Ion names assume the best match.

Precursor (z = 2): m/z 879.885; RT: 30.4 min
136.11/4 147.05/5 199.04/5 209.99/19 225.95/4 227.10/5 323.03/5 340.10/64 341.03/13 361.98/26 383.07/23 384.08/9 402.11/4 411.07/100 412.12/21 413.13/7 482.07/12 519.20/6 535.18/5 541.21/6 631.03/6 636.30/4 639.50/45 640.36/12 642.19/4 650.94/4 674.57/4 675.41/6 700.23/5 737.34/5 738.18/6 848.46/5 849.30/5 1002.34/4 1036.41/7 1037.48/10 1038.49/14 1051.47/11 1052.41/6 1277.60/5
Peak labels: y1 +K 147.05 | y4 +C(+57.02)VE 535.18 | y5 +T 636.30 | y6 +T 737.34 | y9 +GEQ 1051.47 | y11 +PE 1277.60 | y11(2+) 639.50 | b2 +(-17.03)-QN 225.95 | b3 +N 340.10 | b4 +A 411.07 | b5 +A 482.07 | y7-17 848.46 | b3-17 323.03 | a4 383.07 | b4+i 412.12 | y9+i 1052.41
Likeliest peptide: (-17.03)-QNNAAPEGEQTTC(+57.02)VEK
Posterior probability: 99%
Other candidates: n/a
Modified residues: cyclisation to pyroglutamate on the N-terminus and carbamidomethylation on C13 | Molecular formula: C70H111N21O30S | Calculated mass: 1757.7526 Da | Explained intensity: 63% | Protein match: ATP-dependent RNA helicase HAS1 (HAS1, Q03532) | Position in protein: 28-43 | Taxon: Saccharomyces cerevisiae | Measured neutral mass: 1757.755 Da | Residues whose order the peaks leave open: Q1-N2, P6-E7, G8-Q10, C13-E15

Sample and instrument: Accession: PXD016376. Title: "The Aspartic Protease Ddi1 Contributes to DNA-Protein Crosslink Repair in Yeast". organism=Saccharomyces cerevisiae. The peptides result from digestion with trypsin. Data were collected with HCD fragmentation on Orbitrap Fusion. Fragments were measured at unit resolution, so match them within 0.5 m/z.